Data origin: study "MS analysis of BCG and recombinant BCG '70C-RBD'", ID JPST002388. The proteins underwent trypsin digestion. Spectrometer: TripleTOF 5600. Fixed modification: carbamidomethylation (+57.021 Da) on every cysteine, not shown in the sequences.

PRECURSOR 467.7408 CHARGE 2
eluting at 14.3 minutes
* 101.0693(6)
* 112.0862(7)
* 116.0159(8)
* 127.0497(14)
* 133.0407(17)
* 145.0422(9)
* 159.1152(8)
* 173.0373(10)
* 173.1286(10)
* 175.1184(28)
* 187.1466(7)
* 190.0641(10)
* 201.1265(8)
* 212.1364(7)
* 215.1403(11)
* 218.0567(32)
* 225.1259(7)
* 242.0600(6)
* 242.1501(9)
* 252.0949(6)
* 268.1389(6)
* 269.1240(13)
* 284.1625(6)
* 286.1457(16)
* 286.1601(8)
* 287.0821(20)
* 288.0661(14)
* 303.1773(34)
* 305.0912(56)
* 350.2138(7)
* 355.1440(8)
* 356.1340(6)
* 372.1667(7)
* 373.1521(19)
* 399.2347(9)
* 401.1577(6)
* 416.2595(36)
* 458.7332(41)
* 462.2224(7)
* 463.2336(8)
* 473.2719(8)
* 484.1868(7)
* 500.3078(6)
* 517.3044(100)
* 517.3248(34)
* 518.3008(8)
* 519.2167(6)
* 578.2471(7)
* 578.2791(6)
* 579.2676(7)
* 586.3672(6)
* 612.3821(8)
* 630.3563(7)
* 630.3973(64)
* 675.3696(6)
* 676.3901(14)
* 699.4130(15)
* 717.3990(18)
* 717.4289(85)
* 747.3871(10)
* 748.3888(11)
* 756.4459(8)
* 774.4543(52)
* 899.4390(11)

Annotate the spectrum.
175.1184 y1, 303.1773 y2, 416.2595 y3, 517.3044 y4, 630.3973 y5, 717.4289 y6, 774.4543 y7, 218.0567 b2, 305.0912 b3, 519.2167 b5, 286.1457 y2-17, 399.2347 y3-17, 612.3821 y5-18, 699.4130 y6-18, 350.2138 y6-18^2+, 756.4459 y7-18, 287.0821 b3-18, 133.0407 a1, 190.0641 a2, 458.7332 precursor-18^2+, 215.1403 int. LT, 242.1501 int. LQ, 101.0693 immonium Q, 112.0862 immonium R-17

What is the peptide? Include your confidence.
CGSLTLQR (confident)

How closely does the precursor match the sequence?
Expected m/z 467.7424; deviation -3.4 ppm.

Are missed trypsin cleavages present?
Count: 0.

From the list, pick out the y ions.
y1, y2, y3, y4, y5, y6 and y7.